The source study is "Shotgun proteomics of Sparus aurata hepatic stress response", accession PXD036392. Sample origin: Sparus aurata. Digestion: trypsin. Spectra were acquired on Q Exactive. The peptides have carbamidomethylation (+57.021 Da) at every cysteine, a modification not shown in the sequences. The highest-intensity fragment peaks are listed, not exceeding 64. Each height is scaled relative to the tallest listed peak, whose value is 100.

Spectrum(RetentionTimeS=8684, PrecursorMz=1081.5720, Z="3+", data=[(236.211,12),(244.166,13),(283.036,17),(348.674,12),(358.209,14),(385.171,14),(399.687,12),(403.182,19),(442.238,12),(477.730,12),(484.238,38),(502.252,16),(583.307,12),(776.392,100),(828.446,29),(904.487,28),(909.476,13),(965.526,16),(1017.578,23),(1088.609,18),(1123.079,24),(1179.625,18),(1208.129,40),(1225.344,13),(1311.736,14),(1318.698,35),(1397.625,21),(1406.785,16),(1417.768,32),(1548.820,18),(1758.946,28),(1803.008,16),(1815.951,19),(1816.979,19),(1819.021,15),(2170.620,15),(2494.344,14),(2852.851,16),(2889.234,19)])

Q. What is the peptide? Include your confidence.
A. SISDVVNIGIGGSDLGPLMVTEALKPYSAGGPK - confident, 99%

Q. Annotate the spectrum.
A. 776.392 -> y8, 1208.129 -> y25++, 484.238 -> b5-H2O, 1318.698 -> y13, 1417.768 -> y14, 828.446 -> b8, 904.487 -> y9, 1758.946 -> y17, 1123.079 -> y23++, 1017.578 -> y10, 403.182 -> b4, 1815.951 -> y18, 1179.625 -> y24++, 1088.609 -> y11, 1548.820 -> y15, 502.252 -> b5, 385.171 -> b4-H2O, 358.209 -> y4, 244.166 -> y2, 583.307 -> b6-H2O

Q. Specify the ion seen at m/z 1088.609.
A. The identity of the m/z 1088.609 peak is y11: the last 11 residues (ALKPYSAGGPK), charge 1+.

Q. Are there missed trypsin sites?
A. The peptide contains none.

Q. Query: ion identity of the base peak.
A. m/z 776.392 is due to y8, that is, the last 8 residues (PYSAGGPK), charge 1+.

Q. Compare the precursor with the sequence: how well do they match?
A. Error +1.2 ppm vs. calculated m/z 1081.5708.